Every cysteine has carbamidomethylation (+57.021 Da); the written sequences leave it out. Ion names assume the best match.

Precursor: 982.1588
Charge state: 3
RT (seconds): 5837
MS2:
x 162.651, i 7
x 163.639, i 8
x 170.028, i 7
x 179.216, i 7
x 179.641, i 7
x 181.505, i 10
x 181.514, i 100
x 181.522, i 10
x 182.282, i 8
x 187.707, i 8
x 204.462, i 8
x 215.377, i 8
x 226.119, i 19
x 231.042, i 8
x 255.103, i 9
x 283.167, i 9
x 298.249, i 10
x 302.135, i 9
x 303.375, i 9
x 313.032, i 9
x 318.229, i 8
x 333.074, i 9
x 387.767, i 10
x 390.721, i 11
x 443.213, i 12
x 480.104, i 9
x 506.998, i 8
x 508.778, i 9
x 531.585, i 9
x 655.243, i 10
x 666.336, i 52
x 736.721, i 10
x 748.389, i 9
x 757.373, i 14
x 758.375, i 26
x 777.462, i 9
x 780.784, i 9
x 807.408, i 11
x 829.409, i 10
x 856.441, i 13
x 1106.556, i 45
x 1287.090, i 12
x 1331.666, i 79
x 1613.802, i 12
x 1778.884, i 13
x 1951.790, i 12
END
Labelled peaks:
  748.389 y6
  1106.556 y9
  1331.666 y11
  666.336 y11^2
  443.213 b4
  758.375 b7
  829.409 b8
  1613.802 b15
ID: EDVVMAIATDLLDQVPQPFNLEEVMK
P(correct): 60%
Not ruled out: none of these - 40%

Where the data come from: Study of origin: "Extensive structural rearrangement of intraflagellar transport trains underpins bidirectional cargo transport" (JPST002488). Sample organism: Chlamydomonas reinhardtii. Sample details: strain: CC-4422 (dhc1b-3, mt+); genotype: dhc1b-3 temperature-sensitive dynein-2 heavy chain mutant; material: cilia; treatment: 34 °C for 10 hours, in situ DSSO cross-linking; medium: Tris-acetate-phosphate (TAP); extract: DSSO cross-linked peptides, size exclusion chromatography fraction; fraction: SEC B2. The enzyme used for digestion was trypsin. Spectrometer: Orbitrap Eclipse.